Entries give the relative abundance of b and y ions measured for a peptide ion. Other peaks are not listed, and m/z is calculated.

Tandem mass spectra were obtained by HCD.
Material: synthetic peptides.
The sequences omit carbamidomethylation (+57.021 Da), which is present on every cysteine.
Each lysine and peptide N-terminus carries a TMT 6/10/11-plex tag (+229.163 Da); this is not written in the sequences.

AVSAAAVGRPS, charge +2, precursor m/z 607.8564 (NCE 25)
203.103 12 y2+
301.207 14 b1+
359.204 1 y3+
400.276 11 b2+
416.225 3 y4+
487.308 3 b3+
506.809 100 b9++
515.294 2 y5+
555.335 8 b10++
586.331 5 y6+
629.382 3 b5+
657.368 3 y7+
700.419 5 b6+
728.405 1 y8+
799.488 3 b7+
815.437 6 y9+
914.505 4 y10+

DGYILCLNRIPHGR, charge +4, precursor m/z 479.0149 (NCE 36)
175.119 11 y1+
232.140 4 y2+
233.630 2 y4++
345.197 4 b1+
368.222 2 y6++
369.199 7 y3+
374.870 2 y9+++
402.219 29 b2+
425.244 11 y7++
466.252 27 y4+
481.786 28 y8++
561.801 90 y9++
565.282 100 b3+
579.336 6 y5+
618.343 67 y10++
667.858 6 b9++
674.885 5 y11++
678.366 37 b4+
791.450 5 b5+

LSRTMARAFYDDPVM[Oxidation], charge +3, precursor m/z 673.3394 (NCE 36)
166.053 68 y1+
265.122 10 y2+
293.697 7 b3++
343.254 7 b1+
362.174 15 y3+
523.311 7 b7++
632.363 5 b9++
713.895 5 b10++
771.408 39 b11++
828.922 100 b12++
877.448 7 b13++
926.982 5 b14++

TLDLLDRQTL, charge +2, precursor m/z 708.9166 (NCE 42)
132.102 10 y1+
233.150 9 y2+
361.208 2 y3+
444.302 13 b2+
517.309 60 y4+
528.816 22 b7++
559.329 100 b3+
632.336 6 y5+
643.369 3 b9++
672.413 65 b4+
745.420 23 y6+
785.497 22 b5+
858.504 49 y7+
900.524 36 b6+
973.531 6 y8+

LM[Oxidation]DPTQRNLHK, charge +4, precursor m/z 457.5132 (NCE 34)
257.171 10 y2++
313.713 1 y3++
342.212 2 y6+++
343.254 8 b1+
375.895 2 y7+++
376.276 26 y1+
408.245 100 y8+++
448.785 2 y5++
490.290 3 b2+
512.814 17 y6++
513.335 15 y2+
544.292 1 b7++
563.338 31 y7++
601.313 7 b8++
605.317 25 b3+
611.865 12 y8++
657.856 5 b9++
669.378 1 y9++

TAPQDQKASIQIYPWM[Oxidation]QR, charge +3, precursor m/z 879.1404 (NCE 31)
175.119 20 y1+
303.178 6 y2+
331.218 31 b1+
367.176 3 y5++
402.255 56 b2+
450.213 2 y3+
614.359 35 b7++
636.292 2 y4+
649.877 35 b8++
693.393 38 b9++
733.345 34 y5+
742.393 100 b5+
749.935 40 b10++
813.964 71 b11++
870.506 81 b12++
883.485 4 y12++
896.408 24 y6+
947.514 65 y13++
952.038 82 b13++
1000.565 4 b14++
1005.027 4 y14++
1009.492 10 y7+
1093.604 8 b15++
1117.583 32 y16++
1137.551 16 y8+
1153.102 14 y17++
1167.122 3 b16++
1231.151 10 b17++
1250.635 6 y9+
1337.667 9 y10+
1408.704 6 y11+

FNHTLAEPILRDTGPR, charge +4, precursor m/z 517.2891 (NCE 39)
175.119 12 y1+
272.172 3 y2+
314.674 46 b3++
329.193 7 y3+
342.201 26 y9+++
365.198 31 b4++
377.239 17 b1+
407.730 5 y7++
421.740 4 b5++
430.241 63 y4+
457.258 5 b6++
491.282 83 b2+
512.799 100 y9++
521.780 4 b7++
545.268 8 y5+
570.306 1 b8++
577.320 10 y10++
612.838 50 y11++
628.340 11 b3+
669.380 35 y12++
719.904 13 y13++
729.388 1 b4+

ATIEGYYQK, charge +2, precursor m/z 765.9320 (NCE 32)
301.207 77 b1+
376.276 69 y1+
402.255 74 b2+
504.334 52 y2+
515.339 50 b3+
644.382 96 b4+
667.398 58 y3+
701.403 33 b5+
830.461 21 y4+
864.466 61 b6+
887.482 100 y5+
1016.525 85 y6+
1027.530 36 b7+
1129.609 35 y7+
1155.588 30 b8+
1230.657 60 y8+

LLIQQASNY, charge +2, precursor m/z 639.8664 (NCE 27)
182.081 12 y1+
296.124 22 y2+
343.254 8 b1+
383.156 11 y3+
454.193 3 y4+
456.338 26 b2+
569.422 86 b3+
697.481 100 b4+
825.540 69 b5+
896.577 78 b6+
983.609 60 b7+
1097.652 11 b8+

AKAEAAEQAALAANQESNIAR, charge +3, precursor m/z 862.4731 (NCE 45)
175.119 47 y1+
246.156 13 y2+
301.207 16 b1+
329.736 11 b2++
359.240 8 y3+
365.255 9 b3++
429.776 92 b4++
465.295 62 b5++
473.283 6 y4+
500.813 59 b6++
560.315 29 y5+
565.335 92 b7++
629.364 100 b8++
658.465 16 b2+
664.882 37 b9++
689.358 10 y6+
700.401 21 b10++
729.502 10 b3+
858.545 25 b4+
929.582 18 b5+
931.459 8 y8+
1000.619 16 b6+
1002.496 15 y9+
1073.533 20 y10+
1129.662 19 b7+
1186.617 8 y11+
1257.655 9 y12+
1328.692 5 y13+
1456.750 1 y14+

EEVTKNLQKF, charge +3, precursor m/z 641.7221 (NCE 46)
359.213 53 b1+
488.255 100 b2+
523.344 37 y2+
580.340 22 b6++
587.324 62 b3+
636.882 8 b7++
651.403 28 y3+
668.921 8 y7++
688.371 33 b4+
700.911 11 b8++
764.487 23 y4+
878.530 19 y5+
879.540 9 b9++
1045.629 8 b5+